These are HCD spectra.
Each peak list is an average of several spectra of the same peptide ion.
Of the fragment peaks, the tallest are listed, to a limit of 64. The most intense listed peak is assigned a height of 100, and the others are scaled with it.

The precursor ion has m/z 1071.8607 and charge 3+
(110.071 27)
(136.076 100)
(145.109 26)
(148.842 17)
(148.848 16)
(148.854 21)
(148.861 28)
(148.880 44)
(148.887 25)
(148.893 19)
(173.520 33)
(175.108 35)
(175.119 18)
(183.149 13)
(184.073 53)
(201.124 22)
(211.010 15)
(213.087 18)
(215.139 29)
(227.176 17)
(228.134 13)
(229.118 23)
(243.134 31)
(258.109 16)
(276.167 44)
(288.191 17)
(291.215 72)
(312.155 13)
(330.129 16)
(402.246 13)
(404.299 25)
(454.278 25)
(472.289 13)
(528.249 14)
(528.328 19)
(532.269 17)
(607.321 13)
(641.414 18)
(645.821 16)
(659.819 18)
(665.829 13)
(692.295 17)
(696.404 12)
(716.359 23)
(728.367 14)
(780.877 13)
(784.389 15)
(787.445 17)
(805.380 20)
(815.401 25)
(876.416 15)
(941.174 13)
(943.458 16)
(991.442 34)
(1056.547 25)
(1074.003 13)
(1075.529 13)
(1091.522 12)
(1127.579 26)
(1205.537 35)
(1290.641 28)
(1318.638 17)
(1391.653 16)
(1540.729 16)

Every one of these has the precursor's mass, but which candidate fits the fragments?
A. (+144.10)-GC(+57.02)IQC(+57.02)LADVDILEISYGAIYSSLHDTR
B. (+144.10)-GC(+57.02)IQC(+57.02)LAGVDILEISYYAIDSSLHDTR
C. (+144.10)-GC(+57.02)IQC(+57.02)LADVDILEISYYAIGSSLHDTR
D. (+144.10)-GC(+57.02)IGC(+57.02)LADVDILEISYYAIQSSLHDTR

Result: D, (+144.10)-GC(+57.02)IGC(+57.02)LADVDILEISYYAIQSSLHDTR.

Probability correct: 99%
Ion assignments: 175.119 (y1); 276.167 (y2); 528.249 (y4); 728.367 (y6); 815.401 (y7); 943.458 (y8); 1056.547 (y9); 1127.579 (y10); 1290.641 (y11); 645.821 (y11(2+)); 1540.729 (y13); 532.269 (b4); 692.295 (b5); 805.380 (b6); 876.416 (b7); 991.442 (b8); 1205.537 (b10); 1318.638 (b11); 330.129 (internal DVD); 110.071 (immonium H); 136.076 (immonium Y); 145.109 (intact tag)